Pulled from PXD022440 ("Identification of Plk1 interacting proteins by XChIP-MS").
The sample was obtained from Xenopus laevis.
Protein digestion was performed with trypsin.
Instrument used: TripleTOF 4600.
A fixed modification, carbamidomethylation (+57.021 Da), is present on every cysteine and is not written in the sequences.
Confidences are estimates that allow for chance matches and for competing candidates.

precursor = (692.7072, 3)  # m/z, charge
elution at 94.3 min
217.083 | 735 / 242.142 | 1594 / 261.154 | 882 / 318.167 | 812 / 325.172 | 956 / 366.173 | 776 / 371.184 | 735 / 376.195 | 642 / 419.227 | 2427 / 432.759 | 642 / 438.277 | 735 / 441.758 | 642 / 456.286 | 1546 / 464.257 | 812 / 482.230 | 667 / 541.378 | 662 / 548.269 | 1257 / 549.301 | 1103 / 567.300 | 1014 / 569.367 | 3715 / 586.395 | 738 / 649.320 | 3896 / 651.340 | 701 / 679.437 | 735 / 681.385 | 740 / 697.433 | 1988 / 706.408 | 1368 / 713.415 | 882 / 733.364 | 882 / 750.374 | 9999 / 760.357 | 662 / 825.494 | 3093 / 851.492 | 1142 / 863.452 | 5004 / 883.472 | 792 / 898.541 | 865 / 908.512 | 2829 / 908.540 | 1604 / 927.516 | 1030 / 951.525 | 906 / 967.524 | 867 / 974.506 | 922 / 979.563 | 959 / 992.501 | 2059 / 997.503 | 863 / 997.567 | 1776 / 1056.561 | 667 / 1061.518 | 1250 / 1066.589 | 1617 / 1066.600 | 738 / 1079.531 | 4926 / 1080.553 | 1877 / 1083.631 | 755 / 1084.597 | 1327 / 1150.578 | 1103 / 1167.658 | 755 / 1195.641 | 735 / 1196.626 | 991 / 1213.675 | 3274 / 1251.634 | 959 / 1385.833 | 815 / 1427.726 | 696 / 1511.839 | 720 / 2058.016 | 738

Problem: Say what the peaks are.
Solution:
mz,ion
750.374,y7
863.452,y8
1079.531,y10
649.320,y6
569.367,b5
1213.675,b11
825.494,b7
908.512,b8-H2O
419.227,y4
992.501,y9
697.433,b6
997.567,b9
1066.589,b10-H2O
456.286,b4
1084.597,b10
548.269,y5
1061.518,y10-H2O
1150.578,y11
1196.626,b11-NH3
979.563,b9-H2O
1251.634,y12
974.506,y18 2+
261.154,y2
217.083,internal SE
438.277,b4-H2O
1195.641,b11-H2O
541.378,a5

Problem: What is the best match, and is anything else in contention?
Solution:
  KLDVLQQTASEITTETGNK: near certain

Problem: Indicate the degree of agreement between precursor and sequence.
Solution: Calculated m/z 692.6988 implies an error of +12.1 ppm.

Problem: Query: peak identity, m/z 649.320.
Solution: The ion y6 gives the peak at m/z 649.320; it corresponds to the last 6 residues (TETGNK), charge 1+.

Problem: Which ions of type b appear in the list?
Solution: b4, b5, b6, b7, b9, b10 and b11.

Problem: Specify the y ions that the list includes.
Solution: y2, y4, y5, y6, y7, y8, y9, y10, y11, y12 and y18.